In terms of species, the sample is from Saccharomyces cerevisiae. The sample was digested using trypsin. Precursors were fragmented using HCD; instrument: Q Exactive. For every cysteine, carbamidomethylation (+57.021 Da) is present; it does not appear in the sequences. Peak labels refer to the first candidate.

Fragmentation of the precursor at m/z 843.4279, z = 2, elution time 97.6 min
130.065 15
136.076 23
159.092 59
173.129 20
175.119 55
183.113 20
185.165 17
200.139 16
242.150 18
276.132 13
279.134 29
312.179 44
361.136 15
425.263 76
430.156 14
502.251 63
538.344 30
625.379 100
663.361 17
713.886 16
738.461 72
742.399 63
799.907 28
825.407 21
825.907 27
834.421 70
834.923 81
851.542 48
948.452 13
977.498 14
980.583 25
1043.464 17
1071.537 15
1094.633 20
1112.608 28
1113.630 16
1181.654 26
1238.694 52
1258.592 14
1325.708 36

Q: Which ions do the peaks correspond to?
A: y5 = 625.379, precursor-NH3²⁺ = 834.923, y3 = 425.263, y6 = 738.461, precursor-H2O²⁺ = 834.421, y14²⁺ = 742.399, y1 = 175.119, y11 = 1238.694, y7 = 851.542, y2 = 312.179, y12 = 1325.708, y4 = 538.344, y15²⁺ = 799.907, y10 = 1181.654, y8 = 980.583, y9 = 1094.633, b11-H2O = 1043.464, y12²⁺ = 663.361, y13²⁺ = 713.886, b4 = 361.136, b5-H2O = 430.156

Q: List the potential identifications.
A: {"SN[+0.9840]GTSGSNELLSILHR": 0.99}

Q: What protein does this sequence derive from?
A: m7GpppN-mRNA hydrolase (DCP2, P53550), residues 954 to 969.

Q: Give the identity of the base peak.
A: m/z 625.379 is y5: the last 5 residues (SILHR), charge 1+.

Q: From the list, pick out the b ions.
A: b4.